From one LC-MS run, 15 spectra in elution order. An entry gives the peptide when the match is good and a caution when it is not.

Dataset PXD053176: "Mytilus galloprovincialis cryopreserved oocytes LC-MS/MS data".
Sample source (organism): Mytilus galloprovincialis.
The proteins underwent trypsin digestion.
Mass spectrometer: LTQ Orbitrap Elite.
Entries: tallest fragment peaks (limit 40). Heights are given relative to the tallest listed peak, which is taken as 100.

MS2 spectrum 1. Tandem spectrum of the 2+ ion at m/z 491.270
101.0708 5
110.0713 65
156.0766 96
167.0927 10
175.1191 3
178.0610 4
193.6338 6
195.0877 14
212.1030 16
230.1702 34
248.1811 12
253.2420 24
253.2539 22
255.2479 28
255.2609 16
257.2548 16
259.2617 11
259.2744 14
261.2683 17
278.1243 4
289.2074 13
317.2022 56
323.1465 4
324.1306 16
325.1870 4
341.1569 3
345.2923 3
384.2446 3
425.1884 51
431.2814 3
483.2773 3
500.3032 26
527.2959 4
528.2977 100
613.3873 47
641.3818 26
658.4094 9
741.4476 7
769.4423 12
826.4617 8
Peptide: [TMT6plex]-SPNLQGH
Posterior probability: 0.95
Mods: a TMT 6/10/11-plex tag on the N-terminus; Protein: Vitellogenin (MGAL_10B083961, A0A8B6F3S5); Protein's organism: Mytilus galloprovincialis
Assignments: 528.2977 is b3; 156.0766 is y1; 110.0713 is imm H; 317.2022 is b1; 613.3873 is a4; 230.1702 is tag ion; 641.3818 is b4; 500.3032 is a3; 324.1306 is y3-17; 212.1030 is internal-PN; 195.0877 is y2-18; 289.2074 is a1; 769.4423 is b5; 826.4617 is b6; 741.4476 is a5; 101.0708 is imm Q; 325.1870 is internal-PNL; 323.1465 is y3-18; 341.1569 is y3

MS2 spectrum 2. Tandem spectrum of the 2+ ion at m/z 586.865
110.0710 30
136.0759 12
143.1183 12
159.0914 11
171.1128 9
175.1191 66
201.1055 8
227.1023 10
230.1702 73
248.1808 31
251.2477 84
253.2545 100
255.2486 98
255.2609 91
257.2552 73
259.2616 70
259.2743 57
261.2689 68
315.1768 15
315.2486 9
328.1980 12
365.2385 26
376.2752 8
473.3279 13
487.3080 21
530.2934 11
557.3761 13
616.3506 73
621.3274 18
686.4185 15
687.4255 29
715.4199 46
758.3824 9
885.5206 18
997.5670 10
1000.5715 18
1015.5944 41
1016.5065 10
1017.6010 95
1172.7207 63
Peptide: K[TMT6plex]EEVIGIR
Posterior probability: 0.85
Mods: a TMT 6/10/11-plex tag on K1; Protein: Microtubule-associated protein 1 light chain (MGAL_10B024549, A0A8B6EQU4); Protein's organism: Mytilus galloprovincialis
Assignments: 616.3506 is b3; 230.1702 is tag ion; 175.1191 is y1; 1172.7207 is precursor; 715.4199 is b4; 687.4255 is a4; 487.3080 is b2; 885.5206 is b6; 686.4185 is y6; 557.3761 is y5; 328.1980 is y3-17

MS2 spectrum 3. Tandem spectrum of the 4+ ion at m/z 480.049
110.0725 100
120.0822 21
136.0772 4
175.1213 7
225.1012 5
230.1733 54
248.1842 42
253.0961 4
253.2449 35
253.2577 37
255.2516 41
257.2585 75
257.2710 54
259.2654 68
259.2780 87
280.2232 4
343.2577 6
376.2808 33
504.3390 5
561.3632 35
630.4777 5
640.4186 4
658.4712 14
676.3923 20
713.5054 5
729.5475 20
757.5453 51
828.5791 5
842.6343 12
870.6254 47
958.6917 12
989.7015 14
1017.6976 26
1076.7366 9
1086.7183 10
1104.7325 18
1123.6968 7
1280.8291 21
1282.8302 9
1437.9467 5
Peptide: [TMT6plex]-K[TMT6plex]AVLFSHN[Deamidated]GQK[TMT6plex]
Posterior probability: 0.90
Mods: a TMT 6/10/11-plex tag on the N-terminus, a TMT 6/10/11-plex tag on K1, deamidation on N8 and a TMT 6/10/11-plex tag on K11; Protein: VWFD domain-containing protein (MGAL_10B075027, A0A8B6DL53); Protein's organism: Mytilus galloprovincialis
Assignments: 110.0725 is imm H; 230.1733 is tag ion; 757.5453 is b3; 870.6254 is b4; 561.3632 is y3; 376.2808 is y1; 1017.6976 is b5; 120.0822 is imm F; 676.3923 is y4; 729.5475 is a3; 1104.7325 is b6; 989.7015 is a5; 658.4712 is b2; 842.6343 is a4; 1086.7183 is b6-18; 1076.7366 is a6; 504.3390 is y2; 630.4777 is a2

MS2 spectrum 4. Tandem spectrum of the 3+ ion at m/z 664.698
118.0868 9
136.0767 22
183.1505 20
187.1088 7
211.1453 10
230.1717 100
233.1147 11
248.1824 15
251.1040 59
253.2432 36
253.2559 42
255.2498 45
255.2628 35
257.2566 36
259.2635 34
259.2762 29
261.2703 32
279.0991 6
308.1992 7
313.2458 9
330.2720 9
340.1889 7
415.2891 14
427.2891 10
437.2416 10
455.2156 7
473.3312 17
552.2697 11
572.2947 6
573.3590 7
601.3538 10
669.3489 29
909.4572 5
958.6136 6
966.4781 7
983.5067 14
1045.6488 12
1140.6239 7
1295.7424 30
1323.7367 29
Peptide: DYSK[TMT6plex]GEGK[TMT6plex]PPIEDV
Posterior probability: 0.99
Mods: a TMT 6/10/11-plex tag on K4 and a TMT 6/10/11-plex tag on K8; Protein: Uncharacterized protein (MGAL_10B034270, A0A8B6H837); Protein's organism: Mytilus galloprovincialis
Assignments: 230.1717 is tag ion; 251.1040 is a2; 1295.7424 is a8; 669.3489 is y6; 1323.7367 is b8; 136.0767 is imm Y; 233.1147 is y2; 552.2697 is internal-PPIED; 601.3538 is internal-K[TMT6plex]GEG; 437.2416 is internal-PPIE; 118.0868 is y1; 455.2156 is internal-PIED; 340.1889 is internal-PIE; 308.1992 is internal-PPI; 966.4781 is b7; 279.0991 is b2; 572.2947 is y5; 909.4572 is b6

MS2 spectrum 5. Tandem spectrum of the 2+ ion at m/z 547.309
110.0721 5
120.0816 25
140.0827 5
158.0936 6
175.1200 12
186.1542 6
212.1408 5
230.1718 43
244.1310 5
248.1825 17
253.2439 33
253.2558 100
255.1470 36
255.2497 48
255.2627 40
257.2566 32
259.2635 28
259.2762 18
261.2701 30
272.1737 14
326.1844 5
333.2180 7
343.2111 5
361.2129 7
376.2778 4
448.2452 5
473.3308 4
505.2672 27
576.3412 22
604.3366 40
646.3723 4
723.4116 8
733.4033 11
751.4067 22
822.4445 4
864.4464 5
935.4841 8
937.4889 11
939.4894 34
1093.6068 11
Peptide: [TMT6plex]-MSGVFAPR
Posterior probability: 0.99
Mods: a TMT 6/10/11-plex tag on the N-terminus; Protein: 40S ribosomal protein S4 (MGAL_10B081526, A0A8B6FLH7); Protein's organism: Mytilus galloprovincialis
Assignments: 230.1718 is tag ion; 604.3366 is b4; 255.1470 is y2-17; 505.2672 is b3; 120.0816 is imm F; 576.3412 is a4; 751.4067 is b5; 272.1737 is y2; 175.1200 is y1; 1093.6068 is precursor; 733.4033 is y7; 723.4116 is a5; 361.2129 is b1; 333.2180 is a1; 158.0936 is y1-17; 244.1310 is internal-SGV; 326.1844 is y3-17; 448.2452 is b2; 343.2111 is y3; 822.4445 is b6; 646.3723 is y6

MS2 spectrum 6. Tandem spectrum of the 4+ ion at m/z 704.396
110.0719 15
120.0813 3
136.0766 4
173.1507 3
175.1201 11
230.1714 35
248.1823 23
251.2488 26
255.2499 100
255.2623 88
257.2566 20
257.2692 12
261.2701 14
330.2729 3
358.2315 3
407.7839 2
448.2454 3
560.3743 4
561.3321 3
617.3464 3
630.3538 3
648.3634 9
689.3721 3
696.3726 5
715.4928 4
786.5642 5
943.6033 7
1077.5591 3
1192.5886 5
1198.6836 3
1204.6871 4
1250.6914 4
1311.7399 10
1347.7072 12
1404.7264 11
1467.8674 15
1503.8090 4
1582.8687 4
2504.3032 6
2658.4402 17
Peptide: [TMT6plex]-QK[TMT6plex]VEC[Carbamidomethyl]EN[Deamidated]GVLNEFK[TMT6plex]LYR
Posterior probability: 0.98
Mods: a TMT 6/10/11-plex tag on the N-terminus, a TMT 6/10/11-plex tag on K2, carbamidomethylation on C5, deamidation on N7 and a TMT 6/10/11-plex tag on K14; Protein: Uncharacterized protein (MGAL_10B069471, A0A8B6C1E0); Protein's organism: Mytilus galloprovincialis
Assignments: 230.1714 is tag ion; 1467.8674 is y10; 1347.7072 is b7; 175.1201 is y1; 1404.7264 is b8; 943.6033 is b4; 786.5642 is a3; 1503.8090 is b9; 136.0766 is imm Y; 715.4928 is b2; 1198.6836 is y7; 358.2315 is b1; 120.0813 is imm F; 407.7839 is b3(2+)

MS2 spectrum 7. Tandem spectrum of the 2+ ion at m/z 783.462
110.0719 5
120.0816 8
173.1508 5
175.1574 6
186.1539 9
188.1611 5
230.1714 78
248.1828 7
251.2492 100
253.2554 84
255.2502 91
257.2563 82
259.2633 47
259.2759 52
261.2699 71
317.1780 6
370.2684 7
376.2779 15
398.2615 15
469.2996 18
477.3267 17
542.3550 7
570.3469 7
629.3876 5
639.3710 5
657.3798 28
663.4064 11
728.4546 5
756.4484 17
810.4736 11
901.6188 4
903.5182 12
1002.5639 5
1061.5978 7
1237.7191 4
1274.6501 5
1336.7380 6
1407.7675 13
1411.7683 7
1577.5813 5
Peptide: [TMT6plex]-PAATSVFWTK[TMT6plex]
Posterior probability: 0.99
Mods: a TMT 6/10/11-plex tag on the N-terminus and a TMT 6/10/11-plex tag on K10; Protein: Hemicentin (MGAL_10B047027, A0A8B6FU41); Protein's organism: Mytilus galloprovincialis
Assignments: 230.1714 is tag ion; 657.3798 is b5; 469.2996 is b3; 477.3267 is y2; 756.4484 is b6; 376.2779 is y1; 398.2615 is b2; 903.5182 is b7; 810.4736 is y4; 663.4064 is y3; 120.0816 is imm F; 570.3469 is b4; 370.2684 is a2; 542.3550 is a4; 629.3876 is a5; 639.3710 is b5-18; 728.4546 is a6

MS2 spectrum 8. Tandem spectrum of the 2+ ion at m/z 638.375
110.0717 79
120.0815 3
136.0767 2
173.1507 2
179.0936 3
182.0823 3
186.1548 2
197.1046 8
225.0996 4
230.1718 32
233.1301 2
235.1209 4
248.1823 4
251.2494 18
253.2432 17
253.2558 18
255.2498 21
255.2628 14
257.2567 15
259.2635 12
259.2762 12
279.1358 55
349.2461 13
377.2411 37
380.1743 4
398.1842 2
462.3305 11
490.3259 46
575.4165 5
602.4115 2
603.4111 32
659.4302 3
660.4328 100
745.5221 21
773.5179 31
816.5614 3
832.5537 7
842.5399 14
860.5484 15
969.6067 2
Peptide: [TMT6plex]-FLLGISHPY
Posterior probability: 0.99
Mods: a TMT 6/10/11-plex tag on the N-terminus
Assignments: 660.4328 is b4; 110.0717 is imm H; 279.1358 is y2; 490.3259 is b2; 377.2411 is b1; 603.4111 is b3; 230.1718 is tag ion; 773.5179 is b5; 745.5221 is a5; 860.5484 is b6; 842.5399 is b6-18; 349.2461 is a1; 462.3305 is a2; 197.1046 is internal-SH-28; 832.5537 is a6; 575.4165 is a3; 235.1209 is internal-HP; 225.0996 is internal-SH; 120.0815 is imm F; 182.0823 is y1; 136.0767 is imm Y; 398.1842 is y3-18

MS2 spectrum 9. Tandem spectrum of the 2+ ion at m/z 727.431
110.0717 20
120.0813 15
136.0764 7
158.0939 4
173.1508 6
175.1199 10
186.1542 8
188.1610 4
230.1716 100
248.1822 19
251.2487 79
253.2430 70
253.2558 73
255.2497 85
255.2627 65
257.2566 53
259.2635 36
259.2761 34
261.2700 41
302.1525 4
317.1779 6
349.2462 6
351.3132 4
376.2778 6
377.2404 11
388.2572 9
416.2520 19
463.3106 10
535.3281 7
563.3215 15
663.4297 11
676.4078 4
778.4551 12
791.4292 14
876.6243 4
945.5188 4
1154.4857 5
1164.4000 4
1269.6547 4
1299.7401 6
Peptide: [TMT6plex]-WFLN[Deamidated]TVSK[TMT6plex]
Posterior probability: 0.85
Mods: a TMT 6/10/11-plex tag on the N-terminus, deamidation on N4 and a TMT 6/10/11-plex tag on K8; Protein: VWFD domain-containing protein (MGAL_10B075027, A0A8B6DL53); Protein's organism: Mytilus galloprovincialis
Assignments: 230.1716 is tag ion; 416.2520 is b1; 120.0813 is imm F; 563.3215 is b2; 791.4292 is b4; 778.4551 is y5; 663.4297 is y4; 463.3106 is y2; 388.2572 is a1; 535.3281 is a2; 376.2778 is y1; 676.4078 is b3

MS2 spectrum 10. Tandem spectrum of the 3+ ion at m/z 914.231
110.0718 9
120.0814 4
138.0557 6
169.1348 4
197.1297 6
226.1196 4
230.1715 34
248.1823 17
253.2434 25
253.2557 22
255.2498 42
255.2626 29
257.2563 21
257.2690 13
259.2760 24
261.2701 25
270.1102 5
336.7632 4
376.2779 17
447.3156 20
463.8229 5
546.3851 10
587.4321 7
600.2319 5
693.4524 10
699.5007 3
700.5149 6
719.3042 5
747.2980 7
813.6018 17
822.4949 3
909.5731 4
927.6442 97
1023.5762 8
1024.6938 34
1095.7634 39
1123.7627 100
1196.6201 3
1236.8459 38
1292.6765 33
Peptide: [TMT6plex]-K[TMT6plex]ILNPVILVPGDGGSEFVAK[TMT6plex]
Posterior probability: 0.99
Mods: a TMT 6/10/11-plex tag on the N-terminus, a TMT 6/10/11-plex tag on K1 and a TMT 6/10/11-plex tag on K20; Protein: Lysophospholipase III (MGAL_10B088961, A0A8B6DUQ5); Protein's organism: Mytilus galloprovincialis
Assignments: 1123.7627 is b6; 927.6442 is b4; 1236.8459 is b7; 230.1715 is tag ion; 1024.6938 is b5; 1292.6765 is y11; 447.3156 is y2; 376.2779 is y1; 813.6018 is b3; 546.3851 is y3; 693.4524 is y4; 1023.5762 is y8; 587.4321 is b1; 700.5149 is b2; 197.1297 is internal-PV; 270.1102 is internal-PGD; 169.1348 is internal-PV-28; 120.0814 is imm F; 822.4949 is y5

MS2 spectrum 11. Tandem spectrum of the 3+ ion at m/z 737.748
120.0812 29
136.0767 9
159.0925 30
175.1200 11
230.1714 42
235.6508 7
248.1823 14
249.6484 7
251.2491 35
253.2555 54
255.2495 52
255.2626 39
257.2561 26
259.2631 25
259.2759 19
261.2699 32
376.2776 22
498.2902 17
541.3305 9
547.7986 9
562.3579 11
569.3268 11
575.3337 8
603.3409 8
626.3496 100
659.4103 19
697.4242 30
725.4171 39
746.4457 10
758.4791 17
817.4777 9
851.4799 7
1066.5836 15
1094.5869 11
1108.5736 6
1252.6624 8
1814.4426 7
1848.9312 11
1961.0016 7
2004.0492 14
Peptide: [TMT6plex]-RPETSFFWLASPWK[TMT6plex] isolated at M+1
Posterior probability: 0.90
Mods: a TMT 6/10/11-plex tag on the N-terminus and a TMT 6/10/11-plex tag on K14; Protein: C2 domain-containing protein (MGAL_10B067015, A0A8B6FZ76); Protein's organism: Mytilus galloprovincialis
Assignments: 230.1714 is tag ion; 159.0925 is imm W; 120.0812 is imm F; 376.2776 is y1; 659.4103 is y3; 1094.5869 is b7; 562.3579 is y2; 746.4457 is y4; 547.7986 is b7(2+); 817.4777 is y5

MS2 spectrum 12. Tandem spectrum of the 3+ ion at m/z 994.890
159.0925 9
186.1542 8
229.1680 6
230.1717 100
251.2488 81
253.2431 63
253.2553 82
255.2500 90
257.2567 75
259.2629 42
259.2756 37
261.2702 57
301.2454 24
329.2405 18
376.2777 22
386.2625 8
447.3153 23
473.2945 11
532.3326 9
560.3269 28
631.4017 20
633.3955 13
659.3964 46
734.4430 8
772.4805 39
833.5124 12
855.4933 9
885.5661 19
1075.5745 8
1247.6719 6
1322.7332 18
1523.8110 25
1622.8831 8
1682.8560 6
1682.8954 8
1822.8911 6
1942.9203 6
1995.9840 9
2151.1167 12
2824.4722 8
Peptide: [TMT6plex]-VGSSVIITC[Carbamidomethyl]TIVSNPAAIDVTWAK[TMT6plex], carrying a sodium ion in place of a proton (+21.982 Da) at an undetermined site
Posterior probability: 0.90
Protein: Hemicentin (MGAL_10B047027, A0A8B6FU41); Protein's organism: Mytilus galloprovincialis
Assignments: 230.1717 is tag ion; 659.3964 is b5; 772.4805 is b6; 560.3269 is b4; 1523.8110 is y12; 301.2454 is a1; 447.3153 is y2; 376.2777 is y1; 631.4017 is a5; 885.5661 is b7; 1322.7332 is y10; 329.2405 is b1; 633.3955 is y3; 833.5124 is y5; 473.2945 is b3; 532.3326 is a4; 159.0925 is imm W; 734.4430 is y4; 386.2625 is b2; 1622.8831 is y13

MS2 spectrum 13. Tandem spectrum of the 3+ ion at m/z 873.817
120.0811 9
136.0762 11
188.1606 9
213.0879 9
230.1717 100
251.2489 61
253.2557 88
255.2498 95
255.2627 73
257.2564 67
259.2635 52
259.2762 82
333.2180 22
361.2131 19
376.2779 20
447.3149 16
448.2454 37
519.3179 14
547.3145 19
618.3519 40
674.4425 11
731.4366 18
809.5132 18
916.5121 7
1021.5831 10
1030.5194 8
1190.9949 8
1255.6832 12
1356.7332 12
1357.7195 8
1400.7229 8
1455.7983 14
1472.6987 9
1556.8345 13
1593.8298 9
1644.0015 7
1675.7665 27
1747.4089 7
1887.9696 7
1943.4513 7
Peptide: [TMT6plex]-MSVAINAFTVTAYPDINIAK[TMT6plex] + a sodium ion in place of a proton (+21.982 Da) (site open)
Posterior probability: 0.90
Protein: Vitellogenin (MGAL_10B083961, A0A8B6F3S5); Protein's organism: Mytilus galloprovincialis
Assignments: 230.1717 is tag ion; 618.3519 is b4; 448.2454 is b2; 333.2180 is a1; 376.2779 is y1; 547.3145 is b3; 361.2131 is b1; 731.4366 is b5; 447.3149 is y2; 1455.7983 is y11; 519.3179 is a3; 1356.7332 is y10; 1255.6832 is y9; 674.4425 is y4; 136.0762 is imm Y; 1021.5831 is y7; 120.0811 is imm F; 916.5121 is b7

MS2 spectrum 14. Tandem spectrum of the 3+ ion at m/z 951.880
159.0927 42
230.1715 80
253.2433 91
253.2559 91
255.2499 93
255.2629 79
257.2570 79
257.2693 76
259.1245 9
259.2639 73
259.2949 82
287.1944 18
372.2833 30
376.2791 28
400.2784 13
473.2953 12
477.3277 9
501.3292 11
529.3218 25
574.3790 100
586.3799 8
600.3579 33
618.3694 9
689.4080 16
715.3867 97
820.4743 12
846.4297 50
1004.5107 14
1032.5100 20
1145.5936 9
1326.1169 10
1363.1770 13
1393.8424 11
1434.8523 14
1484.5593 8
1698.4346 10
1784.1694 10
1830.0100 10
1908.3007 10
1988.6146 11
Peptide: [TMT6plex]-GIEAN[Deamidated]MWLTTLSFIK[TMT6plex]DPTK[TMT6plex]
Posterior probability: 0.99
Mods: a TMT 6/10/11-plex tag on the N-terminus, deamidation on N5, a TMT 6/10/11-plex tag on K15 and a TMT 6/10/11-plex tag on K19; Protein: Vitellogenin domain-containing protein (MGAL_10B076141, A0A8B6HLJ4); Protein's organism: Mytilus galloprovincialis
Assignments: 574.3790 is y3; 715.3867 is b5; 230.1715 is tag ion; 846.4297 is b6; 159.0927 is imm W; 600.3579 is b4; 372.2833 is a2; 376.2791 is y1; 529.3218 is b3; 1032.5100 is b7; 287.1944 is b1; 689.4080 is y4; 1004.5107 is a7; 400.2784 is b2; 1393.8424 is y8; 501.3292 is a3; 1145.5936 is b8; 477.3277 is y2; 586.3799 is internal-IK[TMT6plex]D

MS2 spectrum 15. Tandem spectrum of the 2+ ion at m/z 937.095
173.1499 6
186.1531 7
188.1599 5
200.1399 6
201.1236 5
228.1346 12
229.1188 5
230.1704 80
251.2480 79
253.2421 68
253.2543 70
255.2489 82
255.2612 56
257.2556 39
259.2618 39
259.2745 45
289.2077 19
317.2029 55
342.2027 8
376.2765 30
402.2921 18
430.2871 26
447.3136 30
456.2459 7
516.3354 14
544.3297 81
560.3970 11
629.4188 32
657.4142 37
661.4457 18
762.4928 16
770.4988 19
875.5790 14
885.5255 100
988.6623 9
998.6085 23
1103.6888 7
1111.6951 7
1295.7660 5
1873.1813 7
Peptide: [TMT6plex]-SINILDILTTLAK[TMT6plex]
Posterior probability: 0.75
Assignments: 885.5255 is b6; 544.3297 is b3; 230.1704 is tag ion; 317.2029 is b1; 657.4142 is b4; 629.4188 is a4; 447.3136 is y2; 376.2765 is y1; 430.2871 is b2; 998.6085 is b7; 770.4988 is b5; 289.2077 is a1; 402.2921 is a2; 661.4457 is y4; 762.4928 is y5; 516.3354 is a3; 875.5790 is y6; 228.1346 is internal-IN; 560.3970 is y3; 988.6623 is y7; 342.2027 is internal-ILD; 456.2459 is internal-NILD; 1873.1813 is precursor; 1103.6888 is y8; 1111.6951 is b8; 200.1399 is internal-IN-28; 229.1188 is internal-LD; 201.1236 is internal-LD-28